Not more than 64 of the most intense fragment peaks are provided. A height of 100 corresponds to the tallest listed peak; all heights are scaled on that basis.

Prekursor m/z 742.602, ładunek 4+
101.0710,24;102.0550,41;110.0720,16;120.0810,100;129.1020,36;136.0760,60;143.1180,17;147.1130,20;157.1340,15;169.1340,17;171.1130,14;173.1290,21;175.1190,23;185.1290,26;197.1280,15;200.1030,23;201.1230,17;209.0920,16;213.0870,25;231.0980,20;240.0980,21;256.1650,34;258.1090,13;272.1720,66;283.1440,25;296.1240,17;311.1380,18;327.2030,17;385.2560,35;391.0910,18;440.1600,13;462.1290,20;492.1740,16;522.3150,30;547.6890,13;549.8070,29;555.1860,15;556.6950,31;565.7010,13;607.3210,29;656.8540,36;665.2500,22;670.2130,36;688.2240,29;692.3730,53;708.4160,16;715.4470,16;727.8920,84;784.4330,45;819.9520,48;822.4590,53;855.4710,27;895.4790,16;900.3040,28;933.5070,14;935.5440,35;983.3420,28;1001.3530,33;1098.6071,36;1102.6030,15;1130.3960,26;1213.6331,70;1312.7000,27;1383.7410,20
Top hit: EPAC(+57.02)DDPDTEQAALAAVDYINK(+58.01)HLPR, probability 75%; something else, probability 25%
Fragment matches:
| m/z | ion |
|---|---|
| 101.0710 | immonium Q |
| 102.0550 | a1 |
| 110.0720 | immonium H |
| 136.0760 | immonium Y |
| 143.1180 | internal AV-CO |
| 157.1340 | internal AL-CO |
| 171.1130 | internal AV |
| 175.1190 | y1 |
| 185.1290 | internal AL |
| 200.1030 | internal QA |
| 209.0920 | b2-H2O |
| 213.0870 | internal DP |
| 231.0980 | internal TE |
| 240.0980 | internal EQ-H2O |
| 256.1650 | internal AAL |
| 258.1090 | internal EQ |
| 272.1720 | y2 |
| 327.2030 | internal AALA |
| 385.2560 | y3 |
| 391.0910 | internal C(+57.02)DD |
| 440.1600 | b4-H2O |
| 462.1290 | internal AC(+57.02)DD |
| 522.3150 | y4 |
| 549.8070 | y8++ |
| 555.1860 | b5-H2O |
| 607.3210 | y9++ |
| 656.8540 | y10++ |
| 670.2130 | b6-H2O |
| 688.2240 | b6 |
| 692.3730 | y11++ |
| 708.4160 | y5 |
| 727.8920 | y12++ |
| 784.4330 | y13++ |
| 819.9520 | y14++ |
| 822.4590 | y6 |
| 855.4710 | y15++ |
| 900.3040 | b8 |
| 935.5440 | y7 |
| 983.3420 | b9-H2O |
| 1001.3530 | b9 |
| 1098.6071 | y8 |
| 1130.3960 | b10 |
| 1213.6331 | y9 |
| 1312.7000 | y10 |
| 1383.7410 | y11 |

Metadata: The study's record names Homo sapiens and Mycobacterium tuberculosis H37Rv. Proof-of-concept study testing whether pulmonary tuberculosis can be diagnosed from exhaled breath condensate (EBC) by detecting Mycobacterium tuberculosis lipids, lipoarabinomannan and proteins. Label-free proteomics compared individual EBCs from smear-positive adult TB patients and culture- or smear-positive children with healthy adults, healthy children and adults with bacterial pneumonia, and followed some children during anti-TB treatment. Proteolysis: trypsin. These spectra were measured on Q Exactive HF-X.